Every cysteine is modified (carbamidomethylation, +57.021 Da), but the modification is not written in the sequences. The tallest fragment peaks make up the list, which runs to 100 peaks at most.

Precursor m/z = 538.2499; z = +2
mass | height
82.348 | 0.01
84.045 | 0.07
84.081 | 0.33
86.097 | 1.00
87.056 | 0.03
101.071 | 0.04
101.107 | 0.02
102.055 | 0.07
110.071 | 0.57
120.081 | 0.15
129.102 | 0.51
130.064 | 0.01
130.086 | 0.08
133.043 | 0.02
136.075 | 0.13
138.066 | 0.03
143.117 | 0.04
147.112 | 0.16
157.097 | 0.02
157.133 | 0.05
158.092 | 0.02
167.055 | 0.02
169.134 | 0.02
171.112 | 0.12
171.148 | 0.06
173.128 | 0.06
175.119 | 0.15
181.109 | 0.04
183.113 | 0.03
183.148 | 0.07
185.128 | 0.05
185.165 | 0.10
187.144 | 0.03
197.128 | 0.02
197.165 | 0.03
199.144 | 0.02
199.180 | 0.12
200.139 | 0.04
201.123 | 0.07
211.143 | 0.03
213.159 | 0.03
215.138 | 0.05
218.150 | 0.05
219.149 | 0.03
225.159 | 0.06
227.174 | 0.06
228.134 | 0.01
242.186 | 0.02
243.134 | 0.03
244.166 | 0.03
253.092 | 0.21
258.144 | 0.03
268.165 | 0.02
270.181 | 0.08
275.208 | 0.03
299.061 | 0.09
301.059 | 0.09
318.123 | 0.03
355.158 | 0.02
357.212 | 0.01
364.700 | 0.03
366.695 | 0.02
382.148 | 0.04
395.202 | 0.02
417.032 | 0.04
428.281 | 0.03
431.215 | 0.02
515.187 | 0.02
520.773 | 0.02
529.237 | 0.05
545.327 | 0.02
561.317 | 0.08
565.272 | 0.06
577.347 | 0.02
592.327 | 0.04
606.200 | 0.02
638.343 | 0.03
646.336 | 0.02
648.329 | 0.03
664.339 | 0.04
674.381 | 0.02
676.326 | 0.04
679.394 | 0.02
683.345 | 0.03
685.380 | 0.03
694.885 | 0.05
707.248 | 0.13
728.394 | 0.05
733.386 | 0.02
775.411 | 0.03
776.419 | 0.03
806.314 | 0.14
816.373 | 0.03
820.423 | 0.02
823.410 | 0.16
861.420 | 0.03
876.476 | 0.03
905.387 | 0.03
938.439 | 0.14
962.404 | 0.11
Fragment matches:
y1	175.12
y4	561.32
y6	823.41
y7	938.44
b2	253.09
b4	515.19
y1-NH3	158.09
y2-NH3	318.12
b3-H2O	382.15
immonium L/I	86.10
immonium H	110.07
immonium F	120.08
immonium C(cam)	133.04
Leading candidate: HDFDLICR, 90%
Modified residues: only the fixed ones
Formula: C46H70N14O14S
Precursor mass error: -6.0 ppm
Share of listed intensity explained: 36%
Bond coverage: 4 of 7
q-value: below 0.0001
From protein: Serine/threonine-protein phosphatase (100117237, A0A7M7G476)
Precursor neutral mass: 1074.485 Da
Residues whose order the peaks leave open: F3-D4, L5-C7

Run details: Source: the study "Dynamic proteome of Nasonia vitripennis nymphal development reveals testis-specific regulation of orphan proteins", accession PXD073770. The sample comes from Nasonia vitripennis. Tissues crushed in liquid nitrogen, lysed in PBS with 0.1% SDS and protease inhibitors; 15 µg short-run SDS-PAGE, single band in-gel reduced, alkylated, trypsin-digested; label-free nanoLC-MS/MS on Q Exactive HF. Digest: trypsin. Run on Q Exactive HF.